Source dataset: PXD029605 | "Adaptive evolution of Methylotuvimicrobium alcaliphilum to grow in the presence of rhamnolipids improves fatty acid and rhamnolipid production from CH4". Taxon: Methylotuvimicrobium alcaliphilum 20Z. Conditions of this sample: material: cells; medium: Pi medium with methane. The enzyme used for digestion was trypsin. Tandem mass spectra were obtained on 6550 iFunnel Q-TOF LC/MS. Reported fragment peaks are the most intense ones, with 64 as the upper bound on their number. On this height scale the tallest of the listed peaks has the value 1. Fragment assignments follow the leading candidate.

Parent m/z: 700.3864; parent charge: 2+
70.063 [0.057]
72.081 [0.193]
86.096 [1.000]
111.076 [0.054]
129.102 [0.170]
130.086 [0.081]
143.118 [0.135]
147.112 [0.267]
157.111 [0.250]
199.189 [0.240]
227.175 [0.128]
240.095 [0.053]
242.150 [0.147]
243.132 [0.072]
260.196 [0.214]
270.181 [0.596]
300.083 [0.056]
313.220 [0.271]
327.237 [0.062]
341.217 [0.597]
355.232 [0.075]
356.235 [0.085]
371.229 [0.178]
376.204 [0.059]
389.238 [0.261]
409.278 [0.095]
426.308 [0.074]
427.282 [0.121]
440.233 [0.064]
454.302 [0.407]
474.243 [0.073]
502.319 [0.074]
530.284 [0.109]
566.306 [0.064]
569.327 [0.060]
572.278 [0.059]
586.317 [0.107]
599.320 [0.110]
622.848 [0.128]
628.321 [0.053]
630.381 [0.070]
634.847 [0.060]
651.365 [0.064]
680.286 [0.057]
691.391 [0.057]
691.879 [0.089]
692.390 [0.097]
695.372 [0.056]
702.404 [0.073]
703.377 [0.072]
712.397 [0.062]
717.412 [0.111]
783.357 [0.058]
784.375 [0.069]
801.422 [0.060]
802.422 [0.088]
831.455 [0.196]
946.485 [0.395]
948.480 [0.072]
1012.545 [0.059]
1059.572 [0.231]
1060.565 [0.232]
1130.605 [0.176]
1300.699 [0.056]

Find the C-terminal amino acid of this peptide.
Lysine (K).

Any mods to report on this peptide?
None.

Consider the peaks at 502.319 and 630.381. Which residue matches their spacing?
Here the gap is 128.062, a match for glutamine (Q) with its residue mass of 128.059.

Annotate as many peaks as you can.
147.112 y1
260.196 y2
389.238 y3
502.319 y4
630.381 y5
717.412 y6
831.455 y7
946.485 y8
1059.572 y9
530.284 y9²⁺
1130.605 y10
1300.699 y12
270.181 b3
341.217 b4
454.302 b5
569.327 b6
130.086 y1-NH3
371.229 y3-H2O
129.102 a2
426.308 a5
691.391 parent-H2O²⁺
691.879 parent-NH3²⁺
242.150 internal QI
243.132 internal IE
355.232 internal GLAI
72.081 imm V
86.096 imm L/I

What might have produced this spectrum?
VGLAIDNSQIEIK (prob. 99%)

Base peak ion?
At m/z 86.096: imm L/I, corresponding to the immonium ion of leucine or isoleucine.

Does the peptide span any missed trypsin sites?
No missed cleavages.